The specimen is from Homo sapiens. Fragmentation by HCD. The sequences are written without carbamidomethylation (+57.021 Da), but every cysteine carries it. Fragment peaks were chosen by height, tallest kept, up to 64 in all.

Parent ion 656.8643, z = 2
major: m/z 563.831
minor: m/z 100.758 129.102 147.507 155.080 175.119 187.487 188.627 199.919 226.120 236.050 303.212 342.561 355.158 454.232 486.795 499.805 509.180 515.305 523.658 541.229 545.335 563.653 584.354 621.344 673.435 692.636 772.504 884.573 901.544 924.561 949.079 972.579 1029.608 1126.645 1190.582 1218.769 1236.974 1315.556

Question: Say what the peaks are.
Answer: int. PG at 155.080 | y(1) at 175.119 | int. PGA at 226.120 | y(2) at 303.212 | int. PGAE at 355.158 | int. PGAEV at 454.232 | y(8)^2+ at 486.795 | y(9)^2+ at 515.305 | b(6) at 541.229 | y(4) at 545.335 | y(10)^2+ at 563.831 | y(11)^2+ at 621.344 | y(5) at 673.435 | y(6) at 772.504 | y(7) at 901.544 | y(8) at 972.579 | y(9) at 1029.608 | y(10) at 1126.645

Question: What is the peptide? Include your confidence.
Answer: ADPGAEVKIEKR [99%]

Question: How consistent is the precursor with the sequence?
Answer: Calculated m/z: 656.8646; error: -0.5 ppm.